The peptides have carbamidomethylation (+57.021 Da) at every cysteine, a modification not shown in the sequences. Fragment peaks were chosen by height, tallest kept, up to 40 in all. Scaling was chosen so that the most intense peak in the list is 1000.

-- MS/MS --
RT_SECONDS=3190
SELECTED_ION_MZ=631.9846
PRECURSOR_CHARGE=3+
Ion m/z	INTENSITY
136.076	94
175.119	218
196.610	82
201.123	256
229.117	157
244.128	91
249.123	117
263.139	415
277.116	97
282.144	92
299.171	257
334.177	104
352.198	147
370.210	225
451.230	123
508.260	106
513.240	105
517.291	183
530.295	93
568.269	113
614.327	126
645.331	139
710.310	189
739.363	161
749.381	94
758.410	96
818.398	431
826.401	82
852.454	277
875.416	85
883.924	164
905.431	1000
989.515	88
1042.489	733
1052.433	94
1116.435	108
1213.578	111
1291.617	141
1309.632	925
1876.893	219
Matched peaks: y(1)+ 175.119; y(3)+ 508.260; y(5)+ 818.398; y(6)+ 905.431; y(7)+ 1042.489; y(10)+ 1309.632; b(2)+ 244.128; b(7)+ 739.363; b(8)+ 852.454; b(9)+ 989.515; y(7)-NH3++ 513.240; y(10)-H2O+ 1291.617; b(5)-NH3+ 568.269; internal DL-CO 201.123; internal DL 229.117; Imm-Y 136.076
Top hit: KDLNNPGIHSYFWFR, 0.99
Calculated monoisotopic mass: 1892.9322 Da; Mass error: -0.1 ppm; Bond coverage: 8 of 14; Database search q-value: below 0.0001; Taxon: Sordaria macrospora

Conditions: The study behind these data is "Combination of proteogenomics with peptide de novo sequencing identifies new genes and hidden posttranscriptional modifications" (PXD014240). Taxonomy: Sordaria macrospora. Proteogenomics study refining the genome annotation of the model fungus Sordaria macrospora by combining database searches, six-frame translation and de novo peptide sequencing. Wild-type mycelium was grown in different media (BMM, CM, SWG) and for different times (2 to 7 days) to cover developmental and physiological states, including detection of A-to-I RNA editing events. The sample: strain: R19027 (wild type); genotype: wild type; genome: PRJNA391581; material: mycelium; time: 7 days; medium: BMM liquid medium; method: trypsin digestion, pH 8. Proteins were digested with trypsin.